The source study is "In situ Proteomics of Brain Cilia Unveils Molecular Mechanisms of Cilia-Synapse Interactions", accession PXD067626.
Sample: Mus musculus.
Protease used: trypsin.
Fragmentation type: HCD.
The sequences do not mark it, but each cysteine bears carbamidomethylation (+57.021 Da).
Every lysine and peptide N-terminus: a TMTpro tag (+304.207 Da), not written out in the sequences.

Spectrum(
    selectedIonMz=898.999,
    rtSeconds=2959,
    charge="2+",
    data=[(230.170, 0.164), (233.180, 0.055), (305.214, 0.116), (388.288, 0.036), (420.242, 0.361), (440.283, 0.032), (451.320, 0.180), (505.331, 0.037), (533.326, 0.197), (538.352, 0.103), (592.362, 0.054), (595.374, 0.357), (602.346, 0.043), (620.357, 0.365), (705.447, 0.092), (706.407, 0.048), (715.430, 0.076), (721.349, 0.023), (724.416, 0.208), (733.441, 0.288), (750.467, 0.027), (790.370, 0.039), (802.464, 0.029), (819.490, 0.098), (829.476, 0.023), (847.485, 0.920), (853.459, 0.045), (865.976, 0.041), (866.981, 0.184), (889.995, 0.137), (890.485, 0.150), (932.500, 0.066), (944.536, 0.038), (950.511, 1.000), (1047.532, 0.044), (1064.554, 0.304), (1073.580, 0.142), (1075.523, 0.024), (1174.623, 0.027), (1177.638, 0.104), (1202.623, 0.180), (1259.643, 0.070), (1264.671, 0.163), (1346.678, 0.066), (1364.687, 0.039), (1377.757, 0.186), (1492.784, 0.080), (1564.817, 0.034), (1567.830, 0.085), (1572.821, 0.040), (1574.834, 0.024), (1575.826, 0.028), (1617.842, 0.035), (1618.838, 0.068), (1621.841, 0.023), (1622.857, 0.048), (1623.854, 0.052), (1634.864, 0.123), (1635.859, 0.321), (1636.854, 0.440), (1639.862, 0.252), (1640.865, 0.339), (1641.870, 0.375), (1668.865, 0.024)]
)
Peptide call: DLSLNPEEGSK
Certainty: almost certain, 99%
Formula: C65[13C]14H131N15[15N]4O27 | Species: Mus musculus | Measured neutral mass: 1795.983 Da | Termini: one end was not made by the enzyme | Order not fixed by the main ion series: none
Annotated peaks: 950.51: y(6)+, 847.49: b(5)+, 620.36: b(3)+, 420.24: b(1)+, 595.37: y(3)+, 1064.55: y(7)+, 733.44: b(4)+, 724.42: y(4)+, 533.33: b(2)+, 1377.76: y(10)+, 1202.62: b(8)+, 451.32: y(1)+, 1264.67: y(9)+, 890.49: prec-NH3++, 1073.58: b(7)+, 890.00: prec-H2O++, 305.21: intact tag, 1177.64: y(8)+, 538.35: y(2)+, 819.49: a(5)+, 705.45: a(4)+, 715.43: b(4)-H2O+, 1259.64: b(9)+, 1346.68: b(10)+, 932.50: y(6)-H2O+, 592.36: a(3)+, 706.41: y(4)-H2O+, 853.46: y(5)+, 1047.53: y(7)-NH3+, 602.35: b(3)-H2O+, 944.54: b(6)+, 505.33: a(2)+, 1174.62: a(8)+, 829.48: b(5)-H2O+